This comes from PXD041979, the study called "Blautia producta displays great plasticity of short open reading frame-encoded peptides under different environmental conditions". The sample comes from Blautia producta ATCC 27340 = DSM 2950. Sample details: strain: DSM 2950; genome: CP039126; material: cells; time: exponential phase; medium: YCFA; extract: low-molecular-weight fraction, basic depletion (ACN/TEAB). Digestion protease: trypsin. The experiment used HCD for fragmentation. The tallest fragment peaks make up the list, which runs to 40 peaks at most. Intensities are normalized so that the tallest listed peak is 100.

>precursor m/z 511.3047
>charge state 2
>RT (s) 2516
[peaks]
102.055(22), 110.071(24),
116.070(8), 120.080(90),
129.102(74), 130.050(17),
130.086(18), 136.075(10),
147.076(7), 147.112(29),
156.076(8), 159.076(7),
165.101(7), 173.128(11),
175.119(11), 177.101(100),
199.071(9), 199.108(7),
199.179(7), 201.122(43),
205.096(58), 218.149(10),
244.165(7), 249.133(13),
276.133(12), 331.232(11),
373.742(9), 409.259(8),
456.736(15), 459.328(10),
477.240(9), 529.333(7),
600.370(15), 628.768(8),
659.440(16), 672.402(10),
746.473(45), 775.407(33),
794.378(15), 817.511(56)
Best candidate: GFASSIKLAK
Reliability: confident
Elemental formula: C47H80N12O13
Matched intensity: 68%
Bonds covered: 7 of 9
Protein match: HPr family phosphocarrier protein (GXM18_13170, A0ABX6J8F5)
Position in protein: 28-37
Order taken from the database: G1-F2, S5-I6
Ions assigned:
177.101,a2
120.080,Imm-F
129.102,y1-H2O
205.096,b2
817.511,y8
746.473,y7
201.122,y2-NH3
147.112,y1
130.086,y1-NH3
659.440,y6
276.133,b3
331.232,y3
218.149,y2
459.328,y4
373.742,y7++
409.259,y8++
159.076,int. AS